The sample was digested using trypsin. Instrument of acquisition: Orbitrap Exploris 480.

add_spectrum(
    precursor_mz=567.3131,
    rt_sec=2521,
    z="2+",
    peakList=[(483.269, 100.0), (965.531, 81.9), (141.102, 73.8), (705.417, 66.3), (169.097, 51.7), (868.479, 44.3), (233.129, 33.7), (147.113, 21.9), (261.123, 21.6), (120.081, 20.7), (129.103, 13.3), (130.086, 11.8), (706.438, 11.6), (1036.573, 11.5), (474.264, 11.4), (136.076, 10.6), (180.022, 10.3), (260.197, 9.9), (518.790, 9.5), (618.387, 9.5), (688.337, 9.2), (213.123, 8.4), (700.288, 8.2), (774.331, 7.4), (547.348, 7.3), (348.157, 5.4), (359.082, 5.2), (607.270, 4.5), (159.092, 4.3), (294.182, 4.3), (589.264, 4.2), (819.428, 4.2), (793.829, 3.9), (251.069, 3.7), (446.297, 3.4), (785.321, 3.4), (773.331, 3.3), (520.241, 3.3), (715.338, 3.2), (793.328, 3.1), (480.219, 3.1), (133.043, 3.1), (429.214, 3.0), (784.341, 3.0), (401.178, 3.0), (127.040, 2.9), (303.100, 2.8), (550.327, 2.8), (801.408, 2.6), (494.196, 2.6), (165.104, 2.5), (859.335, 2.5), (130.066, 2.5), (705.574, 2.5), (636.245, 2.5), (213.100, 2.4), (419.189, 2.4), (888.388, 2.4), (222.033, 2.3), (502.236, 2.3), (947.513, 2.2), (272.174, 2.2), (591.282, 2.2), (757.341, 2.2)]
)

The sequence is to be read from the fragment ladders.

With m/z 567.3131 and charge 2+, the precursor has a neutral mass of 1132.612 Da.

y-ion series, C-terminus onward, starting at 19.018 (water plus a proton):
y1 147.113: +128.095 = K
y2 260.197: +113.084 = L/I
y4 446.297: +186.100 = a gap that fits S + V (order open)
y5 547.348: +101.051 = T
y6 618.387: +71.039 = A
y7 705.417: +87.030 = S
y8 868.479: +163.062 = Y
y9 965.531: +97.052 = P
y10 1036.573: +71.042 = A
Last y ion to MH+: 97.05 = P

b series, read from the N-terminus, beginning at a proton (1.007):
b2 169.097: +168.090 = a gap that fits A + P (order open)
b4 429.214: +260.117 = a gap that fits L/I + M(+15.99), or P + Y (order open)
b ion 688.337: +259.123 = a gap that fits K + M (order open)

These singly charged ions give only part of the sequence: PAPYSAT<186.100>LK. Mass does not tell L from I, so L stands for either.

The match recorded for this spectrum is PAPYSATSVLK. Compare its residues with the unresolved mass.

- SV: calculated 186.100, observed 186.100
Its calculated mass is 1132.613 Da, and the precursor gives 1132.612.

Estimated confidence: 0.99
Marked peaks: {"483.269": "y9++", "965.531": "y9", "141.102": "a2", "705.417": "y7", "169.097": "b2", "868.479": "y8", "233.129": "internal-PY-CO", "147.113": "y1", "261.123": "internal-PY", "129.103": "y1-H2O", "130.086": "y1-NH3", "1036.573": "y10", "474.264": "y9-H2O++", "136.076": "Y immonium", "260.197": "y2", "518.790": "y10++", "618.387": "y6", "688.337": "b7", "547.348": "y5", "348.157": "internal-PYS", "607.270": "internal-PYSATS", "446.297": "y4", "520.241": "internal-PYSAT", "429.214": "b4", "947.513": "y9-H2O"}